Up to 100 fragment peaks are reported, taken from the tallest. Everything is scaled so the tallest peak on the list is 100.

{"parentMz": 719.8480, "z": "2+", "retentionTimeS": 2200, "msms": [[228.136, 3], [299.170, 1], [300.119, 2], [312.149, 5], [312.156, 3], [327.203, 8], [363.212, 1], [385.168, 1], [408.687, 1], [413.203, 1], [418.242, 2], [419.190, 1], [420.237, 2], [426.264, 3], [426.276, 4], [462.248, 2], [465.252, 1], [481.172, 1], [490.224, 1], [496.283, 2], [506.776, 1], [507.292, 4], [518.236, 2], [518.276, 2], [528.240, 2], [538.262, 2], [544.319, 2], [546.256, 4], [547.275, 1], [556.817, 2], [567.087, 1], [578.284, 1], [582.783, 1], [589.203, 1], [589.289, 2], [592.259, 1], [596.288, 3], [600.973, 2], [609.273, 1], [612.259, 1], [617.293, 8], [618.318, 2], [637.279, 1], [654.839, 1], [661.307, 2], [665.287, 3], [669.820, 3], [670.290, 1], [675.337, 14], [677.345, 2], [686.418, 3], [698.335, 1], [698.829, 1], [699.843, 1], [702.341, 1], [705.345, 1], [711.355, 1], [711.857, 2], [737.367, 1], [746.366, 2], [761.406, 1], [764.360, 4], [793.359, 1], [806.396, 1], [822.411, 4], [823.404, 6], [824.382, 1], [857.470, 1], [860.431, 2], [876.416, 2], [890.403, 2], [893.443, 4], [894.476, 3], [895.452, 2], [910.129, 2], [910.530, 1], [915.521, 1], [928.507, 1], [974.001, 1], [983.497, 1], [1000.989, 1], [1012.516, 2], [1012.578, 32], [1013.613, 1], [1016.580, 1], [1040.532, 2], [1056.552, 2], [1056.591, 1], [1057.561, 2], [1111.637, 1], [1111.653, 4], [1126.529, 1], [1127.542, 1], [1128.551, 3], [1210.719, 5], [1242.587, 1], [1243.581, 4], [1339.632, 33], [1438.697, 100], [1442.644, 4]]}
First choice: VPDSFAFGAQ(deam)SVGR 98%
Explained intensity: 51%
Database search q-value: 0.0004
Order taken from the database: S11-R14
Matched peaks: 1438.70 -> parent, 1339.63 -> y(13), 675.34 -> y(7), 617.29 -> b(6), 893.44 -> y(9), 764.36 -> b(7), 822.41 -> y(8), 546.26 -> b(5), 312.16 -> b(3), 1040.53 -> y(10), 661.31 -> y(13)-H2O^2+, 300.12 -> internal PDS, 618.32 -> y(6), 528.24 -> b(5)-H2O, 418.24 -> y(4), 876.42 -> y(9)-NH3, 547.28 -> y(5), 1127.54 -> y(11), 1242.59 -> y(12)

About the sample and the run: The specimen is from Caulobacter vibrioides NA1000. Conditions of this sample: strain: NA1000; medium: PYE. The digestion used trypsin. The instrument in this experiment was timsTOF Pro.